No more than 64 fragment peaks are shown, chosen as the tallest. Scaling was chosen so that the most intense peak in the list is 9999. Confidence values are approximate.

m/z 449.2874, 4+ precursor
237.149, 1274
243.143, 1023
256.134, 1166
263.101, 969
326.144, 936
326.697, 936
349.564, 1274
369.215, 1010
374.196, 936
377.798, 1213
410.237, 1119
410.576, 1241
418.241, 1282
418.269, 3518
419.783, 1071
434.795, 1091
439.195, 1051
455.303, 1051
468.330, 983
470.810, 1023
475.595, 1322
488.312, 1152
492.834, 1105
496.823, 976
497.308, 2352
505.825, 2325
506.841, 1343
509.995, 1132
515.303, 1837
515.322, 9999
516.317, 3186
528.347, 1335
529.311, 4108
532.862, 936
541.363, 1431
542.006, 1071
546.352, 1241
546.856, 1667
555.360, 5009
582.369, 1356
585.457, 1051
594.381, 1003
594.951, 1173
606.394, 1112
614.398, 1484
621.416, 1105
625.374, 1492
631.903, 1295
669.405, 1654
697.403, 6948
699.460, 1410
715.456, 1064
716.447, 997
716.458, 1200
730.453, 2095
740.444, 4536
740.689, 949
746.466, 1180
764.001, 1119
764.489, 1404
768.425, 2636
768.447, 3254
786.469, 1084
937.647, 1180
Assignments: 418.269 y4, 515.322 y5 +P, 614.398 y6 +V, 786.469 y8 +AT, 699.460 y13²⁺, 764.001 y14²⁺ +E, 542.006 y15³⁺ +P, 455.303 b8²⁺, 497.308 y5-H2O, 768.447 y8-H2O, 582.369 b11-NH3²⁺, 631.903 b12-NH3²⁺, 369.215 internal ATVP
Putative IDs:
1. AVPEKKKKVATVPGTLK (high)
Molecular formula: C82H148N22O22
Mass error: +3.7 ppm
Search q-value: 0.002
Source protein: Large ribosomal subunit protein uL30 (Rpl7, P14148)
Protein's organism: Mus musculus
Observed mass: 1793.120 Da

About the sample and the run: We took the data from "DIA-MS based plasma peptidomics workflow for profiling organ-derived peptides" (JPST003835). The origin of the sample is Mus musculus. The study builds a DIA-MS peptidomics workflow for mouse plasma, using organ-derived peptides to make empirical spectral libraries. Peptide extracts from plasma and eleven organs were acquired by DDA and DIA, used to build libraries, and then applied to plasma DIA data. Experimental condition: material: liver; extract: endogenous peptide extract. Which protease was used? None; the peptides were measured undigested. Mass spectrometer: timsTOF HT.